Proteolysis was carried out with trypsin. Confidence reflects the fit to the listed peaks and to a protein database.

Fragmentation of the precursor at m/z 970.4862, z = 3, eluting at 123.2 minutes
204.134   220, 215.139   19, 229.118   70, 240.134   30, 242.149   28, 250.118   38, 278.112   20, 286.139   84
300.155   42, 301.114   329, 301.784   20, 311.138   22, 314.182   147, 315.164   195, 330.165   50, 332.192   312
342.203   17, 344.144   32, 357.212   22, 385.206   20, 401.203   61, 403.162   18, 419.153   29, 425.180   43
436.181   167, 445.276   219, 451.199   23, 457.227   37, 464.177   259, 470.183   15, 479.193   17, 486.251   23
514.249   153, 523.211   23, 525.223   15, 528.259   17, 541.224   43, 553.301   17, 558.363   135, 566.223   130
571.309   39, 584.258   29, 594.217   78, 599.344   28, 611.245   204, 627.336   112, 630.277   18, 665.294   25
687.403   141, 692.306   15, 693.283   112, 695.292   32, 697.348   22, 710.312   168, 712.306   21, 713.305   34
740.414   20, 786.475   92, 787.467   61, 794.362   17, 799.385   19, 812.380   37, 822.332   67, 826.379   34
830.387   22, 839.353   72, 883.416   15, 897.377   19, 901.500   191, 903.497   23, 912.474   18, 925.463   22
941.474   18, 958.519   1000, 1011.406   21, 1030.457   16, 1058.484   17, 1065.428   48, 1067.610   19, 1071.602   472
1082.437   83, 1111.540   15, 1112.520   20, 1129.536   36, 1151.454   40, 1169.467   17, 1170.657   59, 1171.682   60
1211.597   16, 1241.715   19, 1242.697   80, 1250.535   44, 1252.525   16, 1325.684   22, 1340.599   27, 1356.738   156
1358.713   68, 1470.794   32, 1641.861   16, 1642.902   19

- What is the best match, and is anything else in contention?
  DANYFVEGDASVATIDAVLGDVELIQGK
P(correct): 99%

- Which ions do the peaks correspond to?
  y2 +GK: 204.13
y3 +Q: 332.19
y4 +I: 445.28
y5 +L: 558.36
y6 +E: 687.40
y7 +V: 786.48
y8 +D: 901.50
y9 +G: 958.52
y10 +L: 1071.60
y12 +AV: 1241.72
y13 +D: 1356.74
b3 +DAN: 301.11
b4 +Y: 464.18
b5 +F: 611.25
b6 +V: 710.31
b7 +E: 839.35
b9 +GD: 1011.41
b10 +A: 1082.44
b11 +S: 1169.47
y3-18: 314.18
y3-17: 315.16
b5-17: 594.22
b6-18: 692.31
b6-17: 693.28
b7-17: 822.33
b11-18: 1151.45
b12-18: 1250.54
a4: 436.18
int. TI: 215.14
int. VE: 229.12
int. IQ: 242.15
int. NY-28: 250.12
int. NY: 278.11
int. VEG: 286.14
int. IDA: 300.16
int. YF: 311.14
int. TID: 330.17
int. VEL: 342.20
int. DVE: 344.14
int. VLGD: 385.21
int. ATID: 401.20
int. NYF: 425.18
int. DVEL: 457.23

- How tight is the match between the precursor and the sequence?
  By calculation the m/z is 970.4853, which means an error of +0.9 ppm.

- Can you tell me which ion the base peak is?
  The peak at m/z 958.519 is y9: the last 9 residues (GDVELIQGK), charge 1+.

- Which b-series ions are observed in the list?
  b3, b4, b5, b6, b7, b9, b10 and b11.